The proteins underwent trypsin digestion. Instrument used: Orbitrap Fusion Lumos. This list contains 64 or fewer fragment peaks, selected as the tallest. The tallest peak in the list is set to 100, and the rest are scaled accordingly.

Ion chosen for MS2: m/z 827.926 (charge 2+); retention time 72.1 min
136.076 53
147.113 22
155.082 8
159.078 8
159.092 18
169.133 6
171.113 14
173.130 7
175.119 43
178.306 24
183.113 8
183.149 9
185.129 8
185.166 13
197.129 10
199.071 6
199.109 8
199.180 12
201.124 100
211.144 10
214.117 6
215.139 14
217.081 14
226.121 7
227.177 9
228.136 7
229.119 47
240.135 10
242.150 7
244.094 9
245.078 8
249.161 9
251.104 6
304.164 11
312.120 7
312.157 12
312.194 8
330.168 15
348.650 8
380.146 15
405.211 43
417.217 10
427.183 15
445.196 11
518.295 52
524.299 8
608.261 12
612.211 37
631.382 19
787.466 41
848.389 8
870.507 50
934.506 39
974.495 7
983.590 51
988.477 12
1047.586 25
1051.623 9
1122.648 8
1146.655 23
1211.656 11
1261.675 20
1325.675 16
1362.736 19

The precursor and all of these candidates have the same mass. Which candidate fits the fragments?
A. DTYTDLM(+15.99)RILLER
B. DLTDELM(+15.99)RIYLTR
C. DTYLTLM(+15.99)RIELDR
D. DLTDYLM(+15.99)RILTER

The answer is D.

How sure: 0.99
Annotated peaks:
m/z 175.119: y1
m/z 304.164: y2
m/z 405.211: y3
m/z 518.295: y4
m/z 631.382: y5
m/z 787.466: y6
m/z 934.506: y7
m/z 1047.586: y8
m/z 524.299: y8++
m/z 1325.675: y10
m/z 229.119: b2
m/z 330.168: b3
m/z 445.196: b4
m/z 608.261: b5
m/z 1362.736: y11-CH4SO
m/z 312.157: b3-H2O
m/z 427.183: b4-H2O
m/z 201.124: a2
m/z 197.129: int LT-H2O
m/z 199.071: int TD-H2O
m/z 199.180: int IL-CO
m/z 215.139: int LT
m/z 217.081: int TD
m/z 227.177: int IL
m/z 380.146: int TDY
m/z 136.076: immonium Y